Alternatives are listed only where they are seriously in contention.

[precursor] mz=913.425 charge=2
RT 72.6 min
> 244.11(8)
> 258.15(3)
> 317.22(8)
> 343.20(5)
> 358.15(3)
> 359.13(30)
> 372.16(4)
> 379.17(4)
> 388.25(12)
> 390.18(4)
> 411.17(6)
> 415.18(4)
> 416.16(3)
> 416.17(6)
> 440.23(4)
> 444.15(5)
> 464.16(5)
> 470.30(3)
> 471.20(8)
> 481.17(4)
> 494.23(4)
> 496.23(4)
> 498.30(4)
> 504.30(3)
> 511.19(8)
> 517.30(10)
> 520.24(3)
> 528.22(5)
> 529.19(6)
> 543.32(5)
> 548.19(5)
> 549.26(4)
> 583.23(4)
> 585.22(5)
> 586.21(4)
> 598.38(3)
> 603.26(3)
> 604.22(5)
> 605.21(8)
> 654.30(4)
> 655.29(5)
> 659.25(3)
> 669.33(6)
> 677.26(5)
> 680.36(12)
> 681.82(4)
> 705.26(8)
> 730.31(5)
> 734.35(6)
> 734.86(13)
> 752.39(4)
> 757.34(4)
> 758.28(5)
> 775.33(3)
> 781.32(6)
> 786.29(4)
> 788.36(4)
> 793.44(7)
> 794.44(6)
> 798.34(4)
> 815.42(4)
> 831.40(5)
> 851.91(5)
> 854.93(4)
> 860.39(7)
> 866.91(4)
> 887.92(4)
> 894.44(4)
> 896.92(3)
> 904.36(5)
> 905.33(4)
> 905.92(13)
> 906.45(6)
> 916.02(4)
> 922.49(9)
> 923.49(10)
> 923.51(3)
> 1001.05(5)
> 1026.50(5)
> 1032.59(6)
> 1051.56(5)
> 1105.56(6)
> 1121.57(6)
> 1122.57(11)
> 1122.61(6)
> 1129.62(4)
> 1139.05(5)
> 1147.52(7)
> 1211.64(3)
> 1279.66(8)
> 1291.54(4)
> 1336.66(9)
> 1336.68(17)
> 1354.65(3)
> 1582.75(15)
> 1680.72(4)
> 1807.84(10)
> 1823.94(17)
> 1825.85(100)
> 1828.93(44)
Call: GWN(+0.98)MGGTAQELYEAGIK
Estimated confidence: 0.99
PTMs: deamidation on N3; Calculated monoisotopic mass: 1824.8353 Da; Cleavages seen: 12 of 16; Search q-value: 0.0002; Taxon: Flavobacterium johnsoniae; Residues whose order the peaks leave open: G1-W2, A8-Q9, G15-K17
Ion assignments:
- 244.11: b2
- 317.22: y3
- 359.13: b3
- 388.25: y4
- 517.30: y5
- 529.19: b5-18
- 586.21: b6-18
- 604.22: b6
- 680.36: y6
- 705.26: b7
- 734.35: y14^2
- 758.28: b8-18
- 793.44: y7
- 904.36: b9
- 922.49: y8
- 1121.57: y10
- 1279.66: y12
- 1291.54: b12-18
- 1336.68: y13
- 1582.75: y15
- 1825.85: parent

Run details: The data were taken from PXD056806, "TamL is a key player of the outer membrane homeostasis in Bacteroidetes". The sample derives from Flavobacterium johnsoniae. Recorded for this sample: medium: CYE medium. The protease here was trypsin. These spectra were measured on timsTOF Pro.